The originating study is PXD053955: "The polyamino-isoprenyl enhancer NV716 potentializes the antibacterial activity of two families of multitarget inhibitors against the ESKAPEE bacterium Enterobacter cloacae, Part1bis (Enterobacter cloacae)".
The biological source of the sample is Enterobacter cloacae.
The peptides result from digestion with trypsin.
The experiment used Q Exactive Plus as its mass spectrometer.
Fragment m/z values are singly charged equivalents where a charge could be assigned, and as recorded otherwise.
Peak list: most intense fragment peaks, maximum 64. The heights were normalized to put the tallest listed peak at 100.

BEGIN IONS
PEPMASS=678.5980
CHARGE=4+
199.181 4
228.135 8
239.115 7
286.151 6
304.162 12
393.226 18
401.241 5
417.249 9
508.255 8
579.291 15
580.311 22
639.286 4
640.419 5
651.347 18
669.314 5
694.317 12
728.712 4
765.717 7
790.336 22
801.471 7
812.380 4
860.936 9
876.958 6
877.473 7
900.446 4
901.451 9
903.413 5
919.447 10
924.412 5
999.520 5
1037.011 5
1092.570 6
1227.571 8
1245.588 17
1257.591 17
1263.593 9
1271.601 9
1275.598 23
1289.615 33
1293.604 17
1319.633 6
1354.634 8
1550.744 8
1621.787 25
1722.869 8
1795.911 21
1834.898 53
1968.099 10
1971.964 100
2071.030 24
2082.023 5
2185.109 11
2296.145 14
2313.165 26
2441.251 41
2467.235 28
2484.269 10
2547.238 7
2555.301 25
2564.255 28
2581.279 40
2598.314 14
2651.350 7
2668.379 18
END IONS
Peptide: LNK[Carbamyl]ELVHNVALRVEETEDADAFR (0.85)
PTMs: carbamylation on K3; Precursor error: -1.7 ppm; Bonds covered: 15 of 22; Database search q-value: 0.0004; Source protein: Large ribosomal subunit assembly factor BipA (typA, A0A427KKT3); Species: Enterobacter cloacae; Order taken from the database: L11-E15, T16-E17, A21-R23
Explained peaks:
mz,ion
228.135,b2
286.151,int. NK[Carbamyl]
393.226,y3
508.255,y4
579.291,y5
694.317,y6
728.712,y19(3+)
860.936,y15(2+)
924.412,y8
1092.570,y19(2+)
1550.744,y13
1621.787,y14
1834.898,y16
1971.964,y17
2071.030,y18
2296.145,y20-17
2313.165,y20
2467.235,y21-17
2484.269,y21
2581.279,y22-17
2598.314,y22